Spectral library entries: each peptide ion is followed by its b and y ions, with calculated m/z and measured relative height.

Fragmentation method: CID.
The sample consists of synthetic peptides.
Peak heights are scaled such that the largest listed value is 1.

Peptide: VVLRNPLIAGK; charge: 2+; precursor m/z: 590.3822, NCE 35
  (199.144, 0.04) = b2
  (204.134, 0.21) = y2
  (275.171, 0.52) = y3
  (340.216, 0.05) = b6++
  (388.255, 0.23) = y4
  (396.758, 0.05) = b7++
  (434.772, 0.02) = y8++
  (453.300, 0.07) = b8++
  (468.329, 0.12) = b4
  (488.819, 0.02) = b9++
  (491.314, 0.18) = y9++
  (501.340, 0.03) = y5
  (517.329, 0.03) = b10++
  (540.848, 0.07) = y10++
  (582.372, 0.33) = b5
  (598.392, 0.08) = y6
  (679.425, 0.03) = b6
  (712.435, 0.08) = y7
  (792.509, 0.51) = b7
  (868.536, 0.04) = y8
  (905.593, 1.00) = b8
  (976.630, 0.62) = b9
  (981.620, 0.10) = y9
  (1033.652, 0.32) = b10

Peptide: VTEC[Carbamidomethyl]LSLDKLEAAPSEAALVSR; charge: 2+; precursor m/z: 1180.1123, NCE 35
  (361.219, 0.03) = y3
  (474.303, 0.03) = y4
  (490.197, 0.01) = b4
  (545.341, 0.04) = y5
  (603.281, 0.03) = b5
  (616.378, 0.10) = y6
  (690.313, 0.02) = b6
  (721.404, 0.02) = y14++
  (745.420, 0.02) = y7
  (803.397, 0.03) = b7
  (832.452, 0.03) = y8
  (878.976, 0.03) = y17++
  (907.946, 0.02) = b17++
  (918.424, 0.11) = b8
  (929.505, 1.00) = y9
  (935.518, 0.04) = y18++
  (943.464, 0.02) = b18++
  (1000.006, 0.02) = b19++
  (1000.542, 0.53) = y10
  (1015.533, 0.15) = y19++
  (1046.519, 0.05) = b9
  (1049.540, 0.01) = b20++
  (1071.579, 0.47) = y11
  (1080.054, 0.06) = y20++
  (1130.578, 0.06) = y21++
  (1159.603, 0.18) = b10
  (1200.622, 0.49) = y12
  (1288.645, 0.21) = b11
  (1313.706, 0.44) = y13
  (1359.682, 0.14) = b12
  (1430.720, 0.23) = b13
  (1441.801, 0.33) = y14
  (1527.772, 0.01) = b14
  (1556.828, 0.24) = y15
  (1669.912, 0.06) = y16
  (1743.847, 0.05) = b16
  (1756.944, 0.09) = y17
  (1814.884, 0.02) = b17
  (1870.028, 0.02) = y18
  (1999.005, 0.01) = b19

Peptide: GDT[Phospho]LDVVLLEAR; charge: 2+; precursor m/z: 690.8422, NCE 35
  (246.156, 0.25) = y2
  (350.721, 0.01) = y6++
  (354.070, 0.09) = b3
  (375.199, 0.69) = y3
  (400.255, 0.02) = y7++
  (467.154, 0.07) = b4
  (488.283, 1.00) = y4
  (514.311, 0.05) = y9++
  (582.181, 0.36) = b5
  (601.367, 0.97) = y5
  (604.818, 0.05) = y10++
  (662.331, 0.74) = y11++
  (681.249, 0.85) = b6
  (700.435, 0.88) = y6
  (780.318, 0.17) = b7
  (799.504, 0.53) = y7
  (893.402, 0.22) = b8
  (914.531, 0.66) = y8
  (1006.486, 0.24) = b9
  (1027.615, 0.09) = y9
  (1135.528, 0.10) = b10
  (1206.565, 0.03) = b11
  (1208.629, 0.02) = y10

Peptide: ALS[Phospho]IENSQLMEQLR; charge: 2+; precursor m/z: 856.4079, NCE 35
  (288.203, 0.14) = y2
  (352.127, 0.06) = b3
  (416.262, 0.53) = y3
  (459.247, 0.01) = y7++
  (502.763, 0.01) = y8++
  (545.304, 1.00) = y4
  (559.785, 0.07) = y9++
  (594.253, 0.16) = b5
  (624.306, 0.10) = y10++
  (676.345, 0.98) = y5
  (680.848, 0.12) = y11++
  (708.296, 0.15) = b6
  (764.347, 0.33) = y12++
  (789.429, 0.77) = y6
  (795.328, 0.09) = b7
  (820.889, 0.15) = y13++
  (917.487, 0.38) = y7
  (923.387, 0.08) = b8
  (1004.519, 0.53) = y8
  (1036.471, 0.09) = b9
  (1118.562, 0.55) = y9
  (1167.512, 0.09) = b10
  (1247.605, 0.72) = y10
  (1296.554, 0.06) = b11
  (1360.689, 0.06) = y11
  (1424.613, 0.06) = b12
  (1537.697, 0.07) = b13

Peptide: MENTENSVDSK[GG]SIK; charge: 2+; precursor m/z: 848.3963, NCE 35
  (260.197, 0.02) = y2
  (261.090, 0.06) = b2
  (347.229, 0.14) = y3
  (375.133, 0.07) = b3
  (476.181, 0.07) = b4
  (546.288, 0.02) = y9++
  (589.367, 0.11) = y4
  (605.224, 0.09) = b5
  (610.810, 0.02) = y10++
  (661.333, 0.06) = y11++
  (676.399, 0.55) = y5
  (718.355, 0.47) = y12++
  (719.266, 0.11) = b6
  (782.876, 0.13) = y13++
  (791.426, 1.00) = y6
  (806.299, 0.07) = b7
  (890.494, 0.26) = y7
  (905.367, 0.05) = b8
  (977.526, 0.39) = y8
  (1020.394, 0.16) = b9
  (1091.569, 0.64) = y9
  (1107.426, 0.02) = b10
  (1220.612, 0.21) = y10
  (1321.659, 0.13) = y11
  (1349.564, 0.08) = b11
  (1435.702, 0.07) = y12
  (1436.596, 0.06) = b12
  (1549.680, 0.08) = b13

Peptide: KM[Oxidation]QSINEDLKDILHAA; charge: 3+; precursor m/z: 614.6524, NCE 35
  (246.118, 0.02) = b4++
  (276.138, 0.05) = b2
  (298.151, 0.16) = y3
  (359.681, 0.07) = b6++
  (384.224, 0.08) = y7++
  (404.196, 0.03) = b3
  (411.235, 0.18) = y4
  (424.203, 0.05) = b7++
  (440.766, 0.39) = y8++
  (481.716, 0.07) = b8++
  (491.228, 0.03) = b4
  (498.280, 0.26) = y9++
  (524.319, 0.15) = y5
  (538.258, 0.07) = b9++
  (602.306, 0.13) = b10++
  (604.312, 0.16) = b5
  (619.822, 0.03) = y11++
  (639.346, 0.25) = y6
  (659.819, 0.25) = b11++
  (676.364, 0.07) = y12++
  (716.361, 0.21) = b12++
  (718.355, 0.11) = b6
  (719.880, 0.10) = y13++
  (767.441, 0.16) = y7
  (772.903, 1.00) = b13++
  (783.910, 0.15) = y14++
  (841.433, 0.36) = b14++
  (847.398, 0.11) = b7
  (857.427, 0.70) = y15++
  (876.951, 0.13) = b15++
  (880.525, 0.07) = y8
  (962.425, 0.31) = b8
  (995.552, 0.03) = y9
  (1075.509, 0.11) = b9

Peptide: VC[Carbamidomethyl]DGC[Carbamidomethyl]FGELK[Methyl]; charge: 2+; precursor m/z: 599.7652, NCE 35
  (260.106, 0.20) = b2
  (274.213, 0.07) = y2
  (375.133, 0.02) = b3
  (432.155, 0.01) = b4
  (460.277, 0.04) = y4
  (470.216, 0.02) = y8++
  (550.231, 0.54) = y9++
  (592.185, 0.02) = b5
  (607.345, 0.03) = y5
  (739.254, 0.01) = b6
  (767.376, 0.04) = y6
  (824.397, 0.05) = y7
  (925.318, 0.06) = b8
  (939.424, 1.00) = y8
  (1038.402, 0.02) = b9
  (1099.455, 0.02) = y9

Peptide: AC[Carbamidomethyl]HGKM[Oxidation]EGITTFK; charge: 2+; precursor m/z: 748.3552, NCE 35
  (232.075, 0.01) = b2
  (294.181, 0.08) = y2
  (351.147, 0.02) = b6++
  (369.134, 0.09) = b3
  (395.229, 0.09) = y3
  (398.216, 0.02) = y7++
  (426.155, 0.06) = b4
  (496.277, 0.20) = y4
  (500.721, 0.01) = b9++
  (551.244, 0.03) = b10++
  (554.250, 0.08) = b5
  (564.292, 0.04) = y10++
  (609.361, 0.04) = y5
  (632.821, 1.00) = y11++
  (666.382, 0.23) = y6
  (675.302, 0.11) = b12++
  (701.286, 0.04) = b6
  (712.837, 0.09) = y12++
  (795.425, 0.07) = y7
  (830.328, 0.12) = b7
  (887.350, 0.03) = b8
  (942.460, 0.13) = y8
  (1000.434, 0.18) = b9
  (1070.555, 0.09) = y9
  (1101.482, 0.07) = b10
  (1127.577, 0.27) = y10
  (1202.529, 0.07) = b11
  (1264.635, 0.08) = y11
  (1349.598, 0.03) = b12